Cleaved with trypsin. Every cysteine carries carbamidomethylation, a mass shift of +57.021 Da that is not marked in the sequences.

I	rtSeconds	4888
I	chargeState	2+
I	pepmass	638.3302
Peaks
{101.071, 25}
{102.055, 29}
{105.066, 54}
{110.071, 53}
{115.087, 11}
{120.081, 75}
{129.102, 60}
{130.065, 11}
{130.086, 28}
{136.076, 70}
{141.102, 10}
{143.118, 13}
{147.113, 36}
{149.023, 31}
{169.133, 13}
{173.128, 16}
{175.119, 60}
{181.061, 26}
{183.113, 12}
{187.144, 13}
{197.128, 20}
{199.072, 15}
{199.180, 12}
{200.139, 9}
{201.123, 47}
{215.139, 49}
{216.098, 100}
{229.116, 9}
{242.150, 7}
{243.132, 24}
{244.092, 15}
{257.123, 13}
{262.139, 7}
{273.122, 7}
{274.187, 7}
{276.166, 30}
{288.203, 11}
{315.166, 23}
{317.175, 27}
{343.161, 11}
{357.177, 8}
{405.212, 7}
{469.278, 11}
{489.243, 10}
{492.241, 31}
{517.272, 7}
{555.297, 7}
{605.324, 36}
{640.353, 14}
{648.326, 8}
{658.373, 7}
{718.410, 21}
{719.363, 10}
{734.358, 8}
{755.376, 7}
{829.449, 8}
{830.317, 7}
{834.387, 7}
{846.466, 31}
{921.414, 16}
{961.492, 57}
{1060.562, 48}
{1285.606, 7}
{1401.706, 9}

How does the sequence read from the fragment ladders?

Precursor neutral mass is 1274.646 Da (m/z 638.3302, charge state 2+).

Starting from water plus a proton (19.018), the y series reads from the C-terminus:
y1 175.119: +156.101 = R
y2 276.166: +101.047 = T
y3 405.212: +129.046 = E
y4 492.241: +87.029 = S
y5 605.324: +113.083 = L/I
y6 718.410: +113.086 = L/I
y7 846.466: +128.056 = Q
y8 961.492: +115.026 = D
y9 1060.562: +99.070 = V
Delta mass, final y ion to intact peptide (MH+): 215.09 = a gap (could be N + T, or Q + S, in either order)

We read the b series from the N-terminus, starting from a proton (1.007):
b2 216.098: +215.091 = a gap (could be N + T, or Q + S, in either order)
b3 315.166: +99.068 = V

Partial sequence: [gap 215.091]VDQLLSETR. Read L as L or I.

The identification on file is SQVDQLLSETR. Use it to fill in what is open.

215.091: SQ, 215.091 by calculation
Total: 1274.647 Da calculated, 1274.646 Da from the precursor.

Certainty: near certain, 99%
What each peak is: 175.119 y1, 276.166 y2, 405.212 y3, 492.241 y4, 605.324 y5, 718.410 y6, 846.466 y7, 961.492 y8, 1060.562 y9, 216.098 b2, 315.166 b3, 199.072 b2-NH3, 343.161 internal-QVD, 357.177 internal-DQL, 101.071 Imm-Q, 102.055 Imm-E